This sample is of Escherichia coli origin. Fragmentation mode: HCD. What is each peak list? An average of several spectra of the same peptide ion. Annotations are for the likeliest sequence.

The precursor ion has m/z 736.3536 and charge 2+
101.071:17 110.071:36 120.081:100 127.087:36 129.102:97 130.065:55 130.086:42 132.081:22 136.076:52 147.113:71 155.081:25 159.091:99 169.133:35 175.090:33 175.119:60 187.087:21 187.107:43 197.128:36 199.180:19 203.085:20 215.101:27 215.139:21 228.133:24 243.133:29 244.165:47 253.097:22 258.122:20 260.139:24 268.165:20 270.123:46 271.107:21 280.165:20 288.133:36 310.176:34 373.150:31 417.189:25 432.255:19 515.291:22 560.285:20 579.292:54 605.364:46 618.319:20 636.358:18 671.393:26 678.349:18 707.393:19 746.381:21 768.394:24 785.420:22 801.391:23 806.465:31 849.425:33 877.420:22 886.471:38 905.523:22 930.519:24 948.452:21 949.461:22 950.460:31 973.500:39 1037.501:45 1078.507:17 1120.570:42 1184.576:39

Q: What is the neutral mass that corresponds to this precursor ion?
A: The calculation (m/z − 1.00728) × 2 returns 1470.693 Da.

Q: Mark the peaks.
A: 175.119 -> y1, 579.292 -> y5, 678.349 -> y6, 849.425 -> y8, 950.460 -> y9, 1037.501 -> y10, 1184.576 -> y11, 288.133 -> b2, 515.291 -> y5-CH4SO, 785.420 -> y8-CH4SO, 886.471 -> y9-CH4SO, 973.500 -> y10-CH4SO, 1120.570 -> y11-CH4SO, 270.123 -> b2-H2O, 417.189 -> b3-H2O, 260.139 -> a2, 120.081 -> Imm-F, 159.091 -> Imm-W

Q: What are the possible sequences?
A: WTFSTNGVSIM(+15.99)GR [almost certain, 99%]

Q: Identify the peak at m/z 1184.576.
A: Peak m/z 1184.576 -> y11: the last 11 residues (FSTNGVSIMGR), charge 1+.